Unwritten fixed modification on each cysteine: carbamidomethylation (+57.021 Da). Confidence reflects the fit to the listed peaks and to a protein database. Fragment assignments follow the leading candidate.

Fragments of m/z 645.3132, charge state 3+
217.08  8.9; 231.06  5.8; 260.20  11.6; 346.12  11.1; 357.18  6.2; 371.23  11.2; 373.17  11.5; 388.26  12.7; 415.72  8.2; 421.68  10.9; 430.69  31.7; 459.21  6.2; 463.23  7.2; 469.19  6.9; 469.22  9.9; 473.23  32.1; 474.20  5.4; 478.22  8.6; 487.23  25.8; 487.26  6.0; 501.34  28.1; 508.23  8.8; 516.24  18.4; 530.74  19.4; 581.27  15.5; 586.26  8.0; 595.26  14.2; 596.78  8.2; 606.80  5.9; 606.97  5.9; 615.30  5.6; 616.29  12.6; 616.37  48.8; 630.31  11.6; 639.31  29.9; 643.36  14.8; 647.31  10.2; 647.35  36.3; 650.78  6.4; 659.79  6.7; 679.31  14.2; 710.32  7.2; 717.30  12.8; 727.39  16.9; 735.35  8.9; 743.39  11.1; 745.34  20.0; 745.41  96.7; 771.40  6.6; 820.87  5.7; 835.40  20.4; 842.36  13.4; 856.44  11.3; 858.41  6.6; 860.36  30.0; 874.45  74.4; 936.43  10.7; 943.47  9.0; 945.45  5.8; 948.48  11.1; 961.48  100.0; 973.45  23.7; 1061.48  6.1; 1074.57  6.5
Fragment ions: 961.48 = y8; 745.41 = y6; 874.45 = y7; 616.37 = y5; 430.69 = b7(2+); 860.36 = b7; 639.31 = precursor-18(3+); 501.34 = y4; 487.23 = b8(2+); 973.45 = b8; 745.34 = b6; 530.74 = b9(2+); 595.26 = b10(2+); 842.36 = b7-18; 717.30 = b12(2+); 388.26 = y3; 616.29 = b5; 260.20 = y2; 373.17 = b6(2+); 856.44 = y7-18; 371.23 = y3-17; 346.12 = internal SEE; 421.68 = b7-18(2+); 943.47 = y8-18; 217.08 = internal SE; 478.22 = b8-18(2+); 586.26 = b10-18(2+); 659.79 = b11(2+); 1074.57 = y9; 650.78 = b11-18(2+); 459.21 = internal LSEE; 357.18 = internal DLQ; 487.26 = b4; 606.97 = y15(3+); 945.45 = a8; 231.06 = b2
Suggested sequence: DDKKEEDLSEEDLQLK
Confidence in the match: 0.99
Calculated mass: 1932.9164 Da; Share of listed intensity explained: 69%; Bond coverage: 13 of 15; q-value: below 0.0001; Precursor neutral mass: 1932.918 Da

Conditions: The sample analysed here came from Arabidopsis thaliana. Recorded for this sample: extract: IgG bead affinity purification, in-gel tryptic digest. Proteins were digested with trypsin. Instrument | maXis.